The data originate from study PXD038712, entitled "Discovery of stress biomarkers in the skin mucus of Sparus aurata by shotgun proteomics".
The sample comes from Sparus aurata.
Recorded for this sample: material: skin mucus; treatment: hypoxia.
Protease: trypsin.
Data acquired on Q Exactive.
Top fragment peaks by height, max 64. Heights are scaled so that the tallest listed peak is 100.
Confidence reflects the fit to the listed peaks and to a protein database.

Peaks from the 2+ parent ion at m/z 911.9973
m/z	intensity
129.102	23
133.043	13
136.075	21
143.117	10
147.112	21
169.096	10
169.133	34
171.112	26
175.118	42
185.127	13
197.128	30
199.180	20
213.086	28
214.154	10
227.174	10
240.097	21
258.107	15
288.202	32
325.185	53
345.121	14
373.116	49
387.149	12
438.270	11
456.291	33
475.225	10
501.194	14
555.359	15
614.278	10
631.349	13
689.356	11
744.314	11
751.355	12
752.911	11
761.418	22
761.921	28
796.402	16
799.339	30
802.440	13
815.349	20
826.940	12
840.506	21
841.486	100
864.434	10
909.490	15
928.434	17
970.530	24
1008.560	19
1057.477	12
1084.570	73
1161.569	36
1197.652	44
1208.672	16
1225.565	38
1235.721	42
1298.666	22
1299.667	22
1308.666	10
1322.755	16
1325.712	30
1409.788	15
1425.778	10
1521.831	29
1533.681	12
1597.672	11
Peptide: VAMPVQLNEPLNTLQR, 99%
Molecular formula: C79H135N23O24S
Calculated mass: 1821.9771 Da
Precursor mass error: +1.6 ppm
Bond coverage: 9 of 15
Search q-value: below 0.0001
Observed mass: 1821.980 Da
Order not fixed by the main ion series: V1-A2, P4-V5, P10-L11, N12-Q15
Peak labels:
* 143.117 = a_2
* 171.112 = b_2
* 175.118 = y_1
* 325.185 = int. PVQ
* 438.270 = int. PVQL
* 631.349 = y_5
* 752.911 = y_13-NH3²⁺
* 761.418 = y_13²⁺
* 761.921 = y_13²⁺ isotope
* 826.940 = y_14²⁺
* 841.486 = y_7
* 970.530 = y_8
* 1084.570 = y_9
* 1197.652 = y_10
* 1325.712 = y_11
* 1521.831 = y_13